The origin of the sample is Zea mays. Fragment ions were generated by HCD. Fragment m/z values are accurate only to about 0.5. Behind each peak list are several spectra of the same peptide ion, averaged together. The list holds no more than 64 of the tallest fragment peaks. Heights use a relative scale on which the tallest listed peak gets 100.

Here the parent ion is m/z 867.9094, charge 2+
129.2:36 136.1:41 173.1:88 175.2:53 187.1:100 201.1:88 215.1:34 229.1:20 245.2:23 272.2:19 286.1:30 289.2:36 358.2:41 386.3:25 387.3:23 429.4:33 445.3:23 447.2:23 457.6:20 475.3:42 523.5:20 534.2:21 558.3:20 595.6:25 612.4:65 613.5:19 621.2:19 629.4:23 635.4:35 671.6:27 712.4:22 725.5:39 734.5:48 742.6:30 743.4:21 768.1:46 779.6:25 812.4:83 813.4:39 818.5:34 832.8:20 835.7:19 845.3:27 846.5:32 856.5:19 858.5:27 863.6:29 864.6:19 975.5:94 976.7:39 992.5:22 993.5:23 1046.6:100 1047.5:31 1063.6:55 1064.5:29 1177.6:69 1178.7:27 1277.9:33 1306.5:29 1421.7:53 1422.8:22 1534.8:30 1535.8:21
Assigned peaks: 175.2 [y1+ +R] | 289.2 [y2+ +N] | 475.3 [y4+ +GE] | 612.4 [y5+ +H] | 725.5 [y6+ +I] | 812.4 [y7+ +S] | 975.5 [y8+ +Y] | 1046.6 [y9+ +A] | 1177.6 [y10+ +M] | 1306.5 [y11+ +E] | 1421.7 [y12+ +D] | 1534.8 [y13+ +I] | 768.1 [y13++] | 201.1 [b2+ +TV] | 429.4 [b4+ +ID] | 558.3 [b5+ +E] | 272.2 [y2-NH3+] | 992.5 [b9-H2O+] | 173.1 [a2+] | 136.1 [Imm-Y] | 613.5 [y5+ isotope] | 813.4 [y7+ isotope] | 976.7 [y8+ isotope] | 1047.5 [y9+ isotope] | 1178.7 [y10+ isotope] | 1422.8 [y12+ isotope] | 1535.8 [y13+ isotope]
Suggested sequence: TVIDEMAYSIHGENR (very high)
Mods: none; Chemical formula: C73H115N21O26S; Intensity explained: 54%; Order not fixed by the main ion series: T1-V2, G12-E13